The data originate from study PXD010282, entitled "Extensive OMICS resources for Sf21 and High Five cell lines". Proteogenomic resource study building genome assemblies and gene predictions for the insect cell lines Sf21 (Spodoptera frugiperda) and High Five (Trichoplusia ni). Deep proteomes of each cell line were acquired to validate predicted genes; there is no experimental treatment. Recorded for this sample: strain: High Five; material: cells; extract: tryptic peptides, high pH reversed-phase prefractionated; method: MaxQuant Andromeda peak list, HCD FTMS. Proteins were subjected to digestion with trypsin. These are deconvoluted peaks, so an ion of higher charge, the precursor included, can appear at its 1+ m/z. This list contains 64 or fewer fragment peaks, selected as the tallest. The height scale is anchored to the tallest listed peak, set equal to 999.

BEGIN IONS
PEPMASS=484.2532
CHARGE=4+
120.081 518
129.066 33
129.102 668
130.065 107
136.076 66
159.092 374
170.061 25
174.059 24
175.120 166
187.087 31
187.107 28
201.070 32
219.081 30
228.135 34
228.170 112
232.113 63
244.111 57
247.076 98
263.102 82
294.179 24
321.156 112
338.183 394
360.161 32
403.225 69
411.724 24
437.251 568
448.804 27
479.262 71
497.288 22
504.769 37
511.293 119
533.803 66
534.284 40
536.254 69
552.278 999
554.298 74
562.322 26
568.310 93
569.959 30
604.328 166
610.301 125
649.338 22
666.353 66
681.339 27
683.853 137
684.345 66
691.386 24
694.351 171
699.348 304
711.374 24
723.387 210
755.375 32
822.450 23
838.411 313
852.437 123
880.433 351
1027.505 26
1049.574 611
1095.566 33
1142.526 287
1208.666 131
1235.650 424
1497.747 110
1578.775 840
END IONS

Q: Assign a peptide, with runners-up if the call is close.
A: {"GAVKPDDRPLWFDVYR": "99%"}

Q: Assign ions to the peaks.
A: 552.278 -> y4; 1578.775 -> y12; 1049.574 -> b10; 437.251 -> y3; 120.081 -> F immonium; 1235.650 -> b11; 338.183 -> y2; 159.092 -> W immonium; 699.348 -> y5; 694.351 -> int(PDDRPL); 175.120 -> y1; 683.853 -> y10(2+); 321.156 -> y2-17; 228.170 -> int(VK); 1497.747 -> b13; 568.310 -> b6; 263.102 -> int(FD); 136.076 -> Y immonium; 228.135 -> b3; 129.066 -> b2; 1095.566 -> y8; 681.339 -> y5-18

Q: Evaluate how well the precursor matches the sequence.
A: Since the calculated m/z is 484.2534, the error works out to -0.5 ppm.

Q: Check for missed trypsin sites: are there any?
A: The peptide contains none.

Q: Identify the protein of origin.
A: Small ribosomal subunit protein mS23 (LOC113491881, A0A7E5V9B4, Trichoplusia ni), residues 23 to 38.

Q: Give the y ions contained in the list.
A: y1, y2, y3, y4, y5, y8, y10 and y12.